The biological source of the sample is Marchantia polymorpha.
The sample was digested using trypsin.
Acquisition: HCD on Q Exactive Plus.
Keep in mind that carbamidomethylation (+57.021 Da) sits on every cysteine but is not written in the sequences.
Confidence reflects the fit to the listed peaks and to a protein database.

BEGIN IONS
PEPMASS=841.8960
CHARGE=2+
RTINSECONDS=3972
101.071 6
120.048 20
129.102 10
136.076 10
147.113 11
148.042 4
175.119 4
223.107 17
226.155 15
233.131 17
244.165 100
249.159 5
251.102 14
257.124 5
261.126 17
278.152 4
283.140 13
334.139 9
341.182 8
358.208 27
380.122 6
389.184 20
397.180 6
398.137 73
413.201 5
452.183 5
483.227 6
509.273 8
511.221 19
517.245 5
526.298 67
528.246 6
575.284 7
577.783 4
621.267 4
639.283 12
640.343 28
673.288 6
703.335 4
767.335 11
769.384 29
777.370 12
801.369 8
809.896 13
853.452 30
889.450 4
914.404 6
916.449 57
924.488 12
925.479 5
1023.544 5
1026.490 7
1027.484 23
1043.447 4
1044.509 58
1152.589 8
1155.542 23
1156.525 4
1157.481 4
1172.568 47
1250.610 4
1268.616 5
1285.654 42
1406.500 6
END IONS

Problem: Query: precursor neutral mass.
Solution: The neutral mass is 1681.777 Da, from (m/z − 1.00728) × 2.

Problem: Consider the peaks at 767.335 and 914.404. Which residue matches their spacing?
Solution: gap=147.069; residue=phenylalanine (F); residue mass=147.068

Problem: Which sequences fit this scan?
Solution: SYM[Oxidation]LQQFENPANPK
How sure: 0.99
Alternatives: none

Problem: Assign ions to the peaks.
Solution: y(1) (147.113), y(2) (244.165), y(3) (358.208), y(5) (526.298), y(6) (640.343), y(7) (769.384), y(8) (916.449), y(9) (1044.509), y(10) (1172.568), y(11) (1285.654), b(2) (251.102), b(3) (398.137), b(4) (511.221), b(5) (639.283), b(6) (767.335), b(7) (914.404), b(8) (1043.447), b(9) (1157.481), y(1)-H2O (129.102), y(2)-H2O (226.155), y(3)-NH3 (341.182), y(5)-NH3 (509.273), y(9)-H2O (1026.490), y(9)-NH3 (1027.484), y(10)-NH3 (1155.542), y(10)-H2O(2+) (577.783), y(11)-NH3 (1268.616), b(3)-CH4SO (334.139), b(3)-H2O (380.122), b(5)-CH4SO (575.284), b(5)-H2O (621.267), b(6)-CH4SO (703.335), a(2) (223.107), a(4) (483.227), precursor-CH4SO(2+) (809.896), internal-M[Oxidation]L-CO (233.131), internal-QQ (257.124), internal-M[Oxidation]L (261.126), internal-NPA (283.140), internal-M[Oxidation]LQ (389.184), internal-NPAN (397.180), internal-M[Oxidation]LQQ (517.245), imm. Q (101.071), imm. Y (136.076)

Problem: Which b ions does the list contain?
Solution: b2, b3, b4, b5, b6, b7, b8 and b9.